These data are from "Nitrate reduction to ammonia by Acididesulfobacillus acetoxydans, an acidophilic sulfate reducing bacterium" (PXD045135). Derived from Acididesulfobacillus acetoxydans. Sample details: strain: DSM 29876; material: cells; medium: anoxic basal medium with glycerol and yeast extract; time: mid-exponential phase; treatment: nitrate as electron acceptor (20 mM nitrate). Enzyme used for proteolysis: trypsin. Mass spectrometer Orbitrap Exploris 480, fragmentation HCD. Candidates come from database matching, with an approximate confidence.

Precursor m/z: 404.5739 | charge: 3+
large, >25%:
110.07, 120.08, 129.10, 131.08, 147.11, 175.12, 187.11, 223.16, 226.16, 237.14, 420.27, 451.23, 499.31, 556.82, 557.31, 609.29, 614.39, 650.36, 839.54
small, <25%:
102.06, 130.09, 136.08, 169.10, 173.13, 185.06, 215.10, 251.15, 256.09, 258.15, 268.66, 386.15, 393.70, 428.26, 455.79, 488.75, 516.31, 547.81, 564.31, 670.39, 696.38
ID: VDSAPKPIKEK (prob. 0.99)
Mods: none; Theoretical neutral mass: 1210.6921 Da; Mass error: +6.4 ppm; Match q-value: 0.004; From protein: Large ribosomal subunit protein bL12 (rplL, A0A8S0WEH6); Neutral mass: 1210.700 Da; Order not shown by the fragments: P5-K6, P7-E10
Peaks accounted for: 102.06: imm. E, 129.10: y1-H2O, 130.09: y1-NH3, 147.11: y1, 187.11: a2, 215.10: b2, 258.15: y2-H2O, 420.27: y7++, 455.79: y8++, 499.31: y9++, 547.81: y10-H2O++, 556.82: y10++, 614.39: y5, 839.54: y7